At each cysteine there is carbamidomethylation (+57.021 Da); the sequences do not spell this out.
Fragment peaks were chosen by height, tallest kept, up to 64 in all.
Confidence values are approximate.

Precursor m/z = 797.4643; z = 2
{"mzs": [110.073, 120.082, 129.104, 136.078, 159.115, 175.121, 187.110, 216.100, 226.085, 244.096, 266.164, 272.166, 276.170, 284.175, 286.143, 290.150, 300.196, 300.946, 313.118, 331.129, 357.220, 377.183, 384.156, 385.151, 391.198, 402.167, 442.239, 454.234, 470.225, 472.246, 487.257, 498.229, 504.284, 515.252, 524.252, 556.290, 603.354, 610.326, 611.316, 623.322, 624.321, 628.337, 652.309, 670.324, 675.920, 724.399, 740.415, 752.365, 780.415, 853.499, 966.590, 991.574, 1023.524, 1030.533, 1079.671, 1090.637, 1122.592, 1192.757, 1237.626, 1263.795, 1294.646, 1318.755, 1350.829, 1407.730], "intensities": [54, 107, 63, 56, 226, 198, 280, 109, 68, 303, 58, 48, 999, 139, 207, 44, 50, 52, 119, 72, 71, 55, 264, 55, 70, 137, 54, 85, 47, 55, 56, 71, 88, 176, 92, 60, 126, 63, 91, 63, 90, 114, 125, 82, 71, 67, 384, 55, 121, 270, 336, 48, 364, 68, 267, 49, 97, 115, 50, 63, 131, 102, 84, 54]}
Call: NESALLLLHVIDTR (prob. 99%)
Formula: C70H120N20O22
Cleavages seen: 12 of 13
Species: Carnobacterium maltaromaticum
Observed mass: 1592.914 Da
Residues whose order the peaks leave open: N1-E2
Interpreted peaks: 276.170 (y2); 740.415 (y6); 966.590 (y8); 244.096 (b2); 853.499 (y7); 1079.671 (y9); 384.156 (b4-H2O); 175.121 (y1); 515.252 (b5); 402.167 (b4); 603.354 (y5); 313.118 (b3-H2O); 1192.757 (y10); 628.337 (b6); 216.100 (a2); 1318.755 (b12); 611.316 (b6-NH3); 504.284 (y4); 1350.829 (y12); 331.129 (b3); 498.229 (b5-NH3); 675.920 (y12++); 391.198 (y3); 226.085 (b2-H2O); 724.399 (b7-NH3); 1263.795 (y11); 610.326 (b6-H2O); 487.257 (y4-NH3); 110.073 (imm H); 1090.637 (b10); 272.166 (int(SAL)); 991.574 (b9)
Apparently also in the isolation window: SVLGDVGITEVFSDR, charge 2, m/z 797.42; its peaks: 187.110 (b2); 290.150 (y2); 300.196 (b3); 357.220 (b4); 377.183 (y3); 472.246 (b5); 524.252 (y4); 623.322 (y5); 752.365 (y6); 1023.524 (y9); 1122.592 (y10); 1237.626 (y11); 1294.646 (y12); 1407.730 (y13)

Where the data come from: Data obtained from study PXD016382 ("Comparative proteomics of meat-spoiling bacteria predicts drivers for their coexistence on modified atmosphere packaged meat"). Sample details: material: bacterial cells; medium: meat simulation medium; time: exponential growth phase. The proteins underwent trypsin digestion. Precursors were fragmented using HCD; instrument: Q Exactive HF-X.